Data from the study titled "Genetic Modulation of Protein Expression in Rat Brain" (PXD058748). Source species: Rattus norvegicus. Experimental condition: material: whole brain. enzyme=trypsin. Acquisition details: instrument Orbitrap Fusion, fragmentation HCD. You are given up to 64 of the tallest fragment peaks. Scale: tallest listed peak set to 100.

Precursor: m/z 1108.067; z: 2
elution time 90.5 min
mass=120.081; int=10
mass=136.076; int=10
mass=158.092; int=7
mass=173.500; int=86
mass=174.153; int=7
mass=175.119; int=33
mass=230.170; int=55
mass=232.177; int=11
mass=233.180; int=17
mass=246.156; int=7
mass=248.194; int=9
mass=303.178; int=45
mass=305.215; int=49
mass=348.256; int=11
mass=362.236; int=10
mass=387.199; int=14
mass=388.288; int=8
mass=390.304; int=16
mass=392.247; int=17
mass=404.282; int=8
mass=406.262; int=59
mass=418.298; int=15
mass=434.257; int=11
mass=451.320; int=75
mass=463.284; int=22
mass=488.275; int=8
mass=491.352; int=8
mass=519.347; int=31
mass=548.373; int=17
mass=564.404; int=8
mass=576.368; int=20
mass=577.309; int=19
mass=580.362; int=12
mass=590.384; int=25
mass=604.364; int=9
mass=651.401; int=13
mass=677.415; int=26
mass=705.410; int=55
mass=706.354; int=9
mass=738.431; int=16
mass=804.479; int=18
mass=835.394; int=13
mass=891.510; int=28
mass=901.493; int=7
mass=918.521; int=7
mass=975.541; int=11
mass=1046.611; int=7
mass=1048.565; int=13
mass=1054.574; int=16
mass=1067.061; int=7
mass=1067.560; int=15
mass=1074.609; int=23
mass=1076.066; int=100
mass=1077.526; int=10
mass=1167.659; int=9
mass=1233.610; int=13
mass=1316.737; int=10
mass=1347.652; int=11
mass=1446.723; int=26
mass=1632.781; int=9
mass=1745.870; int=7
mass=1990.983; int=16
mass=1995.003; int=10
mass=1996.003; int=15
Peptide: [TMTpro]-TLADVNGVIEEEFTM[Oxidation]AR
Reliability: firm
Elemental formula: C89[13C]7H156N22[15N]2O33S
Calculated mass: 2214.1163 Da
Explained intensity: 47%
Cleavages seen: 11 of 16
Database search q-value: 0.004
From protein: Kinesin heavy chain isoform 5C (Kif5c, P56536)
Organism: Rattus norvegicus
Neutral mass: 2214.119 Da
Stretches of unproven order: I9-E10, E11-M15
Ion assignments:
1076.07,precursor-CH4SO++
406.26,b1
705.41,b4
305.22,whole tag
175.12,y1
519.35,b2
1446.72,y13-CH4SO
677.42,a4
590.38,b3
1074.61,b8
577.31,y5-CH4SO
804.48,b5
835.39,y7-CH4SO
1233.61,y11-CH4SO
1347.65,y12-CH4SO
975.54,b7
1316.74,b10
1077.53,y9-CH4SO
120.08,immonium F
1632.78,y15-CH4SO
706.35,y6-CH4SO
491.35,a2
158.09,y1-NH3
918.52,b6
1046.61,a8
1745.87,y16-CH4SO
246.16,y2
901.49,b6-NH3